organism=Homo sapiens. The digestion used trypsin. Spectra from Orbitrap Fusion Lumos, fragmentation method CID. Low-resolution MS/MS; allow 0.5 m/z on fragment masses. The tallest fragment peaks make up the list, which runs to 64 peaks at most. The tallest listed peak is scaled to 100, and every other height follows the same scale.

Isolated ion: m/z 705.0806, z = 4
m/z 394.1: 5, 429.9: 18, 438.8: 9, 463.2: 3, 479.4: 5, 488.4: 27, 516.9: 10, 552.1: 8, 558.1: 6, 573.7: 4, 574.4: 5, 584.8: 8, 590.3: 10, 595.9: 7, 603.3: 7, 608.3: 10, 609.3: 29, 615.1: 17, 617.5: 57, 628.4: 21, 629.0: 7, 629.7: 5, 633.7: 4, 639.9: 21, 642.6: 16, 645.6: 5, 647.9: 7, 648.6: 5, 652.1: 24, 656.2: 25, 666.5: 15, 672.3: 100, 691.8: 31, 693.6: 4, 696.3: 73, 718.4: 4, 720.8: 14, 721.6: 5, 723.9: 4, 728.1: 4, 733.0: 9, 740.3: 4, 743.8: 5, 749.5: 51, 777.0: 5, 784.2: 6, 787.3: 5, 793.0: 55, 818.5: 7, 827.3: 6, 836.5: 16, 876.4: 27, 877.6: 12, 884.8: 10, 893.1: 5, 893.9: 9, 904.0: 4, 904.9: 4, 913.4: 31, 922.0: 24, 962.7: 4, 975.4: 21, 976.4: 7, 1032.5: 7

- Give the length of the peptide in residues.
  22 residues long.

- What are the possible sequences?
  [TMT6plex]-EVMESAVGNSSGSGQNEES[Phospho]PRK[TMT6plex]
Match confidence: 98%
Lower-ranked matches: none in contention

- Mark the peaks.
  584.8 is y7^2, 720.8 is y10^2, 749.5 is y11^2, 793.0 is y12^2, 836.5 is y13^2, 893.9 is y14^2, 922.0 is y15^2, 615.1 is y15^3, 718.4 is b4, 876.4 is b6, 975.4 is b7, 488.4 is b7^2, 1032.5 is b8, 516.9 is b8^2, 617.5 is b10^2, 733.0 is b13^2, 628.4 is y9-H3PO4^2, 652.1 is b11-H2O^2, 976.4 is b7 iso1

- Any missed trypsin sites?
  Yes; the enzyme missed 1, after R21.

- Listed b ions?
  b4, b6, b7, b8, b10 and b13.

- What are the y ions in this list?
  y7, y10, y11, y12, y13, y14 and y15.